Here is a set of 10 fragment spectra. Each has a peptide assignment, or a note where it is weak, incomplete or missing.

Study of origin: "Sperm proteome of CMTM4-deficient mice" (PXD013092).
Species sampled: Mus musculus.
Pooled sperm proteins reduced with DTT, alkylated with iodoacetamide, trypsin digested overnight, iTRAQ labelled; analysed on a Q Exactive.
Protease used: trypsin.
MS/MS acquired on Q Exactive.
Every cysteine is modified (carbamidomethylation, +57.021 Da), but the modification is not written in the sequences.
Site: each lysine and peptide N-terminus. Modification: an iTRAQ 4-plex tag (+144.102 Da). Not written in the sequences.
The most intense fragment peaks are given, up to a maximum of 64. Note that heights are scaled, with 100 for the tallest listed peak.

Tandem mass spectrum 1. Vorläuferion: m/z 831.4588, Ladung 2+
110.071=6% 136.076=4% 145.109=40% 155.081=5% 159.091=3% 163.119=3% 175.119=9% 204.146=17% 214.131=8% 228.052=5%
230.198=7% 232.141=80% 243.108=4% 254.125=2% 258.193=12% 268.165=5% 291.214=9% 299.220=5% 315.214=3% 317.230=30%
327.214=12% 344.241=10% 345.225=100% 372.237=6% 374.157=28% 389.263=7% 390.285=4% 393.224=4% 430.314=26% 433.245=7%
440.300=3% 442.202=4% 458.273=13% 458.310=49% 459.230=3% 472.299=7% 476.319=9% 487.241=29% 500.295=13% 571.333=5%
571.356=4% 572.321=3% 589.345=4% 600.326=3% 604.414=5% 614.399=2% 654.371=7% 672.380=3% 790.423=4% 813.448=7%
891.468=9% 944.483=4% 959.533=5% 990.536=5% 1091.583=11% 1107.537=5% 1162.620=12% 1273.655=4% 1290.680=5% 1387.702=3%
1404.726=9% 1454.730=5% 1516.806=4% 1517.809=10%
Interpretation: LNQATVTSNRPGLF - 99%
Mass error: +0.7 ppm | Explained intensity: 27%
Marked peaks:
- 145.109: tag ion
- 500.295: b3+
- 258.193: b1+
- 1162.620: y11+
- 1091.583: y10+
- 344.241: a2+
- 1404.726: y13+
- 891.468: y8+
- 433.245: y4+
- 230.198: a1+
- 472.299: a3+
- 654.371: b5-H2O+
- 372.237: b2+
- 571.333: b4+
- 268.165: internal PGL
- 990.536: y9+
- 959.533: b8+
- 1290.680: y12+
- 790.423: y7+
- 589.345: y5+
- 1273.655: y12-NH3+
- 572.321: y5-NH3+
- 672.380: b5+
- 459.230: internal TSNR
- 1387.702: y13-NH3+

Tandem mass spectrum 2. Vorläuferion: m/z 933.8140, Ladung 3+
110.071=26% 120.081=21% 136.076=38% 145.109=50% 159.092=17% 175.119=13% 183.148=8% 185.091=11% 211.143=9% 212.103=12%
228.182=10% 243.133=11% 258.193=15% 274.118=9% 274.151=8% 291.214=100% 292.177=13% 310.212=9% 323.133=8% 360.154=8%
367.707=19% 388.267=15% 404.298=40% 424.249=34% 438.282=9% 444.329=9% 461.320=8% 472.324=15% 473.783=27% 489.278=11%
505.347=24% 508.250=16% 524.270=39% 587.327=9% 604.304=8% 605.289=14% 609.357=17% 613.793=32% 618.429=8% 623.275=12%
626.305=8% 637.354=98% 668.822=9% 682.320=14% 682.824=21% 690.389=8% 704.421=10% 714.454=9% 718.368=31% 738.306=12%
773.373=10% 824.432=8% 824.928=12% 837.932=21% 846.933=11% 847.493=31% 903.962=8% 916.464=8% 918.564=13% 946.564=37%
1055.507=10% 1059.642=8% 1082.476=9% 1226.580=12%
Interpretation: FTDDDKTDHLSWEWNLTIK selected as M+3 - 99%
Explained intensity: 40%
Marked peaks:
- 291.214: y1+
- 145.109: tag ion
- 404.298: y2+
- 613.793: b8++
- 110.071: imm H
- 505.347: y3+
- 120.081: imm F
- 682.824: b9++ 13C
- 159.092: imm W
- 508.250: b3+
- 682.320: b9++
- 292.177: b1+
- 918.564: y6+
- 1226.580: b8+
- 623.275: b4+
- 738.306: b5+
- 489.278: internal DKT
- 773.373: b11-H2O++
- 714.454: y5-H2O+
- 604.304: internal DDKT
- 618.429: y4+

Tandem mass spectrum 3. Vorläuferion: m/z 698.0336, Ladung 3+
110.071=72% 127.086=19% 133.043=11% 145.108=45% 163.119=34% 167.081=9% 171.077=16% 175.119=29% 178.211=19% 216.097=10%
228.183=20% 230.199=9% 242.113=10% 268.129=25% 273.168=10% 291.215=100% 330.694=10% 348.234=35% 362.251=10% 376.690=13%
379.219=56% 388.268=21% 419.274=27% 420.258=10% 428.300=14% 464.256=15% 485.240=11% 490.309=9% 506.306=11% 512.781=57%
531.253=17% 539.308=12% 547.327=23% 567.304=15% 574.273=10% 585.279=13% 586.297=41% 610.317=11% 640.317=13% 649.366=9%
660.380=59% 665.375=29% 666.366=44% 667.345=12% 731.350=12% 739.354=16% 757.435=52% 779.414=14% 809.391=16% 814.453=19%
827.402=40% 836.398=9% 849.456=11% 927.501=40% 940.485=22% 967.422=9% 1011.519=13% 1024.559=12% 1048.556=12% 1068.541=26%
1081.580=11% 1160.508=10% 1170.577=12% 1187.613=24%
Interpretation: TGP(+15.99)P(+15.99)GPSGIAGPP(+15.99)GPP(+15.99)GAAGK - 70%
Marked peaks:
- 291.215: y1+
- 660.380: y6+
- 512.781: y10++
- 379.219: y7++
- 757.435: y7+
- 145.108: tag ion
- 586.297: b5+
- 927.501: y9+
- 827.402: b8+
- 348.234: y2+
- 419.274: y3+
- 1068.541: b11+
- 268.129: internal P(+15.99)GP
- 547.327: y5+
- 940.485: b9+
- 814.453: y8+
- 171.077: internal GP(+15.99)
- 809.391: b8-H2O+
- 464.256: y9++
- 1011.519: b10+
- 1024.559: y10+
- 1081.580: y11+
- 330.694: y6++
- 242.113: internal GPS
- 490.309: y4+

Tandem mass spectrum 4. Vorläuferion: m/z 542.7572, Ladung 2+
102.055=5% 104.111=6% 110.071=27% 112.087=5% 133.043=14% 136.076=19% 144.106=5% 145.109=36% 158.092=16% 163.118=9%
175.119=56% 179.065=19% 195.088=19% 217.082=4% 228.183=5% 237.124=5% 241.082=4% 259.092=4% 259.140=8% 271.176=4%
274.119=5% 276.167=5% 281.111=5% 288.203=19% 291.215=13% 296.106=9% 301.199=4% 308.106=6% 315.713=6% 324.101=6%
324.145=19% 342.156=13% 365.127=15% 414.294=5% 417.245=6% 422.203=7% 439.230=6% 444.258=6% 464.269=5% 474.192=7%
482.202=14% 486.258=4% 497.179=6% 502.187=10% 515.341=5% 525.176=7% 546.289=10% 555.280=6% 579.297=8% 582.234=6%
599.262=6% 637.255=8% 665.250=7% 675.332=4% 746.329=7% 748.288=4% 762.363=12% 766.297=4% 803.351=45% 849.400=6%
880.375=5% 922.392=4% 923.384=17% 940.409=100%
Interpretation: HGFCYTR - 99%
Mass error: -4.0 ppm | Explained intensity: 38%
Marked peaks:
- 175.119: y1+
- 803.351: y6+
- 145.109: tag ion
- 110.071: imm H
- 136.076: imm Y
- 158.092: y1-NH3+
- 365.127: internal GFC
- 133.043: imm C(cam)
- 259.140: y2-NH3+
- 422.203: y3-NH3+
- 746.329: y5+
- 599.262: y4+
- 439.230: y3+
- 582.234: y4-NH3+
- 112.087: imm R-NH3
- 276.167: y2+
- 486.258: b3+

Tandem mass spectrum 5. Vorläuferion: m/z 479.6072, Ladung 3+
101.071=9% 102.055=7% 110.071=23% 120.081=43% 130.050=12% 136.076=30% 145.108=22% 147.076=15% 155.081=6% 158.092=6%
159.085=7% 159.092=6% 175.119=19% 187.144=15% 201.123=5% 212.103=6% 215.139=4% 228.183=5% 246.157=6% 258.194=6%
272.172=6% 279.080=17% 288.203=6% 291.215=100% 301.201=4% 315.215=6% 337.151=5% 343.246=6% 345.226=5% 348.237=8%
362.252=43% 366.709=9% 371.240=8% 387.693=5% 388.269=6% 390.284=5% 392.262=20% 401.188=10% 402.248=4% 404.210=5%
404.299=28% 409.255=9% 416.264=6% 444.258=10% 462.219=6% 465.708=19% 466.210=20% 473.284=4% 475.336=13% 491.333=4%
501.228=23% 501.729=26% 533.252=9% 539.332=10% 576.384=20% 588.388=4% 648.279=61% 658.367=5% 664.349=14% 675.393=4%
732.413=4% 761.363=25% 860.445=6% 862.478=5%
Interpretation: MQEDLVTLAK selected as M+1 - 99%
Explained intensity: 37%
Marked peaks:
- 291.215: y1+
- 648.279: b4+
- 362.252: y2+
- 761.363: b5+
- 145.108: tag ion
- 576.384: y4+
- 475.336: y3+
- 533.252: b3+
- 101.071: imm Q
- 102.055: imm E
- 345.226: y2-NH3+
- 404.210: b2+

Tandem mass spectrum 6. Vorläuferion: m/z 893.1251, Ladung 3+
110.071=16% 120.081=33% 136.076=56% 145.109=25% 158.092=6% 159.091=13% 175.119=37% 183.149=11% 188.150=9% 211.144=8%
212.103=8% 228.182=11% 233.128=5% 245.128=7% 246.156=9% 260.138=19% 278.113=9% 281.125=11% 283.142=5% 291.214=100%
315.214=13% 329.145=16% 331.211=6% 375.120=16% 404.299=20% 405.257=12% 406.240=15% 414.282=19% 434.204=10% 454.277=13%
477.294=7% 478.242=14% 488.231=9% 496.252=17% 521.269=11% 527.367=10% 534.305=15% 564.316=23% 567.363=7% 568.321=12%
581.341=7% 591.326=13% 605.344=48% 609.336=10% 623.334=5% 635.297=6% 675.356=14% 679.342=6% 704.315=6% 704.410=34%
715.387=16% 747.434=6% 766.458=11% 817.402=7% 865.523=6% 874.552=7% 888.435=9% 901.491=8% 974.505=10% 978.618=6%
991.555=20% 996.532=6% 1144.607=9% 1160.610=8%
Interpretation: LEFAVPGGSAYNYYVSVFYNK selected as M+1 - 90%
Explained intensity: 39%
Marked peaks:
- 291.214: y1+
- 136.076: imm Y
- 605.344: b4+
- 704.410: b5+
- 120.081: imm F
- 145.109: tag ion
- 715.387: y4+
- 534.305: b3+
- 568.321: y3+
- 405.257: y2+
- 901.491: y6+
- 212.103: internal PGG

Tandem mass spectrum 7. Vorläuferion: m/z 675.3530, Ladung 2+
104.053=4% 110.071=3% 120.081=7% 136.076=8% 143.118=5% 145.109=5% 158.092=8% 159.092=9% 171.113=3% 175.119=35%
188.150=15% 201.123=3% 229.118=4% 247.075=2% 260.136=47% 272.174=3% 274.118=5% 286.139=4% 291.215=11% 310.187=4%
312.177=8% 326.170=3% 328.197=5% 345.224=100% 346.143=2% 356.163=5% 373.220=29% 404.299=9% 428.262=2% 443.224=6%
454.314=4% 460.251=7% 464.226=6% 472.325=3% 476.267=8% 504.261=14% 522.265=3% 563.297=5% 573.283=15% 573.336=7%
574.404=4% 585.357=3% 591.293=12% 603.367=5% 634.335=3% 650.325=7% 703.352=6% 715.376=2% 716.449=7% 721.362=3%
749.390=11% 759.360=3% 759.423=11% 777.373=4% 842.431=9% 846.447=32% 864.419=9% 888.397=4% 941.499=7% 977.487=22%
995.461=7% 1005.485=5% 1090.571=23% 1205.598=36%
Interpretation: DLMSWIN(+0.98)GIR - 99%
Mass error: -1.2 ppm | Explained intensity: 65%
Marked peaks:
- 345.224: y3+
- 260.136: b1+
- 175.119: y1+
- 846.447: y7+
- 373.220: b2+
- 1090.571: y9+
- 977.487: y8+
- 573.283: b4-H2O+
- 504.261: b3+
- 591.293: b4+
- 159.092: imm W
- 476.267: a3+
- 158.092: y1-NH3+
- 460.251: y4+
- 573.336: y5+
- 443.224: y4-NH3+
- 563.297: a4+
- 274.118: internal SW
- 145.109: tag ion
- 328.197: y3-NH3+
- 143.118: internal GI-CO
- 1005.485: b7+
- 286.139: internal IN(+0.98)G
- 777.373: b5+
- 229.118: internal IN(+0.98)
- 104.053: imm M
- 171.113: internal GI
- 759.360: b5-H2O+
- 201.123: internal IN(+0.98)-CO

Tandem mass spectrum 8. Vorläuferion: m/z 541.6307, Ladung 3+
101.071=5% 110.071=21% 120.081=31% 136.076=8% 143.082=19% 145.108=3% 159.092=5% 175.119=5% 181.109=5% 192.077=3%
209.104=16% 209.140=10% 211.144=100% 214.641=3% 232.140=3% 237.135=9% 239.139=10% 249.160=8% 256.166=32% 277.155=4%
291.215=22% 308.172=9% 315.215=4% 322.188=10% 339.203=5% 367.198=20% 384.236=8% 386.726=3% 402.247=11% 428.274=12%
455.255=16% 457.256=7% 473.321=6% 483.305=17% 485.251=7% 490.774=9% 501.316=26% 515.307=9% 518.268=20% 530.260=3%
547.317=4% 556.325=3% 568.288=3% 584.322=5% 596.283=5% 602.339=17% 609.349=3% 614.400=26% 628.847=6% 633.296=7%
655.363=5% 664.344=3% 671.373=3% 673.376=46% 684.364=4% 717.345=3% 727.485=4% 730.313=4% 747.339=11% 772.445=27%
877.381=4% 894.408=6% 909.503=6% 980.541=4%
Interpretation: GLSVLLFNDGTQGR selected as M+2 - 90%
Explained intensity: 27%
Marked peaks:
- 120.081: imm F
- 501.316: b4+
- 614.400: b5+
- 518.268: y5+
- 483.305: b4-H2O+
- 747.339: y7+
- 402.247: b3+
- 384.236: b3-H2O+
- 633.296: y6+
- 894.408: y8+
- 473.321: a4+
- 101.071: imm Q
- 175.119: y1+
- 727.485: b6+
- 730.313: y7-NH3+
- 315.215: b2+
- 877.381: y8-NH3+
- 145.108: tag ion
- 232.140: y2+

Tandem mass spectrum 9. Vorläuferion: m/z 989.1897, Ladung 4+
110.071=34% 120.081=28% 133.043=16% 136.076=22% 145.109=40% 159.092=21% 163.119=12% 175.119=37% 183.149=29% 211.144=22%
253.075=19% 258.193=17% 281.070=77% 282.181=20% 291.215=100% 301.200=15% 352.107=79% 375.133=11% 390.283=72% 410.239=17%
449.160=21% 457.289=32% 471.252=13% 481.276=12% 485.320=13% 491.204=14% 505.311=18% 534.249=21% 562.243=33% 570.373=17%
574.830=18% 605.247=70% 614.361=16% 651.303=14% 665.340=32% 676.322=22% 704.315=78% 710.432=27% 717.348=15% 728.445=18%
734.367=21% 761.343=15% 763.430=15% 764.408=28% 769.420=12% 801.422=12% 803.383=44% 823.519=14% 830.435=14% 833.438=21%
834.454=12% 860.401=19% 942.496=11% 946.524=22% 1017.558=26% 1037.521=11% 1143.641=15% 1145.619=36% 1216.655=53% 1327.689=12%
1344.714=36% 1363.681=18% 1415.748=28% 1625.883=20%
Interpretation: CGENVVGEGTGCTAMDQVFHVDCFTCIVCDVK selected as M+1 - 90%
Explained intensity: 37%
Marked peaks:
- 291.215: y1+
- 704.315: b5+
- 390.283: y2+
- 605.247: b4+
- 803.383: b6+
- 145.109: tag ion
- 110.071: imm H
- 665.340: y4+
- 764.408: y5+
- 120.081: imm F
- 676.322: a5+
- 860.401: b7+
- 505.311: y3+
- 133.043: imm C(cam)
- 491.204: b3+
- 1037.521: y7+
- 375.133: internal MDQ

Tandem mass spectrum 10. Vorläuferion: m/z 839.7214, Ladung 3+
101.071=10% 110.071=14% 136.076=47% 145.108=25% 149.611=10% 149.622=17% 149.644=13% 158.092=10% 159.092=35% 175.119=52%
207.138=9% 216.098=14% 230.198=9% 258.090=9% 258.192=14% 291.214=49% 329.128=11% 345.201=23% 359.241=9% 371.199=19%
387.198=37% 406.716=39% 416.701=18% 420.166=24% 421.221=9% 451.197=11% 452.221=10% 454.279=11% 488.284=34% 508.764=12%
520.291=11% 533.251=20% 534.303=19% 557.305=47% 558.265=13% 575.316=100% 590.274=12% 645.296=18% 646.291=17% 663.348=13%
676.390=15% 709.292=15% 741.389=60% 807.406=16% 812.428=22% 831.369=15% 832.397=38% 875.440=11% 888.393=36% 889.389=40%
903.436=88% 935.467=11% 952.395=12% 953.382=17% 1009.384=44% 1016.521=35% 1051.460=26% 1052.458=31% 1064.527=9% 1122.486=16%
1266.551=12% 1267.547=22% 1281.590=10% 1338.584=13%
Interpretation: LTESPCALVASQYGWSGNM(+15.99)ER selected as M+1 - 25%; or LTESPCALVASQ(+0.98)YGWSGNM(+15.99)ER - 20%; or LTESPCALVASQYGWSGN(+0.98)M(+15.99)ER - 10%
Marked peaks (first sequence):
- 575.316: b4+
- 903.436: b7+
- 175.119: y1+
- 136.076: imm Y
- 557.305: b4-H2O+
- 889.389: y8-CH4SO+ 13C
- 832.397: b6+
- 387.198: y3-CH4SO+
- 888.393: y8-CH4SO+
- 159.092: imm W
- 1016.521: b8+
- 488.284: b3+
- 1052.458: y9-CH4SO+ 13C
- 1051.460: y9-CH4SO+
- 145.108: tag ion
- 1267.547: y11-CH4SO+ 13C
- 645.296: y6-CH4SO+
- 709.292: y6+
- 831.369: y7-CH4SO+
- 258.192: b1+
- 558.265: y5-CH4SO+
- 952.395: y8+
- 1266.551: y11-CH4SO+
- 875.440: a7+
- 329.128: internal PCA
- 451.197: y3+
- 158.092: y1-NH3+
- 101.071: imm Q
- 359.241: b2+
- 230.198: a1+